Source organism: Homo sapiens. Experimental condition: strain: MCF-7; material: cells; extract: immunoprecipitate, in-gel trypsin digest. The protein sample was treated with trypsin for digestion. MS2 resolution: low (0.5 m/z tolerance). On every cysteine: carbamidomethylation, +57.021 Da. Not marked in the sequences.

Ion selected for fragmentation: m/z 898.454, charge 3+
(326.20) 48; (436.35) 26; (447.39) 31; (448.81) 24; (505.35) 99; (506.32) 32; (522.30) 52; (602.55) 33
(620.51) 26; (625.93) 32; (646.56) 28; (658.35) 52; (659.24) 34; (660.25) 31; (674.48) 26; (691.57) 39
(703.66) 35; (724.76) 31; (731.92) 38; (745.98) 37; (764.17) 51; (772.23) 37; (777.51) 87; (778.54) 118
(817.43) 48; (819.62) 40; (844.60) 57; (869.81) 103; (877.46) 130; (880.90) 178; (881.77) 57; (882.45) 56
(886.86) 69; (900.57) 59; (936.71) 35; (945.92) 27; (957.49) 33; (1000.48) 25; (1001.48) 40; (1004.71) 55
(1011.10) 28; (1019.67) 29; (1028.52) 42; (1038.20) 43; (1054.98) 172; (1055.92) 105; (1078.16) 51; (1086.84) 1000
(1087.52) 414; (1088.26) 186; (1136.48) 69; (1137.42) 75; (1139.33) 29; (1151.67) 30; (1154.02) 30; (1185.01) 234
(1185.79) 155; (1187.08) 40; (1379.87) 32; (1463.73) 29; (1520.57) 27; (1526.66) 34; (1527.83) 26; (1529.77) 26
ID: GPGNPVPGPLAPLPDYM(ox)SE(me)EKLQEK
Assignment confidence: 30%
Not ruled out: GPGNPVPGPLAPLPDYM(ox)SEE(me)KLQEK 30%; GPGNPVPGPLAPLPDYM(ox)SEEKLQE(me)K 25%; GPGNPVPGPLAPLPDYM(ox)SEEK(me)LQEK 5%
Positional isomers that this scan does not fully resolve.
Protein's organism: Homo sapiens
Matched peaks (best match):
1004.71: y8
1151.67: y9
764.17: y12²⁺
1038.20: y18²⁺
1086.84: y19²⁺
1136.48: y20²⁺
1185.01: y21²⁺
886.86: b10
1054.98: b12
1379.87: b15
772.23: b16²⁺
505.35: b6-NH3
602.55: b7-NH3
506.32: b6-NH3+i
1055.92: b12+i